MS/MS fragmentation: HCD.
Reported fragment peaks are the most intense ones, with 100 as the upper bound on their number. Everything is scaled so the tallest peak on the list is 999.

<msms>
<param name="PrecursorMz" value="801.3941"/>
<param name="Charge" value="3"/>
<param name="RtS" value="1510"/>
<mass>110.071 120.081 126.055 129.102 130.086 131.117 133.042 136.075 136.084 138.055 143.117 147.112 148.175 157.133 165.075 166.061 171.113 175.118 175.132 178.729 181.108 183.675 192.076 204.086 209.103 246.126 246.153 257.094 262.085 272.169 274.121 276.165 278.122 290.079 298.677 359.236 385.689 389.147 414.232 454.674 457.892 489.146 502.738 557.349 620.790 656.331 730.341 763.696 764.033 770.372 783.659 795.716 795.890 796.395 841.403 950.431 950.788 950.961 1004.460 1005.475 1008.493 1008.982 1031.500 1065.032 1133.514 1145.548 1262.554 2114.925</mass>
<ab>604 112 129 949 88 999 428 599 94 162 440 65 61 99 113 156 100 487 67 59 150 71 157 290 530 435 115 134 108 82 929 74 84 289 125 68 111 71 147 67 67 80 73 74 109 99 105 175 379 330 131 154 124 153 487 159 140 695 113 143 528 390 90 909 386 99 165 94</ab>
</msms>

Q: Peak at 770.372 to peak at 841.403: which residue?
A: Observed 71.031, residue mass 71.037, matched to alanine (A).

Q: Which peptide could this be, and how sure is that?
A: LC[+57.0215]LDGTRKPVEEYANC[+57.0215]HLAR, 99%

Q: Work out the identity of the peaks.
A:
m/z 110.071: immonium H
m/z 133.042: immonium C(cam)
m/z 136.075: immonium Y
m/z 175.118: y1
m/z 246.126: a2
m/z 246.153: y2
m/z 274.121: b2
m/z 359.236: y3
m/z 385.689: y6++
m/z 389.147: internal C[+57.0215]LD
m/z 502.738: y8++
m/z 656.331: y5
m/z 763.696: y19+++
m/z 764.033: y19+++ isotope
m/z 770.372: y6
m/z 795.716: prec-NH3+++
m/z 841.403: y7
m/z 950.961: y16++
m/z 1004.460: y8
m/z 1008.493: y17++
m/z 1065.032: y18++
m/z 1133.514: y9
m/z 1262.554: y10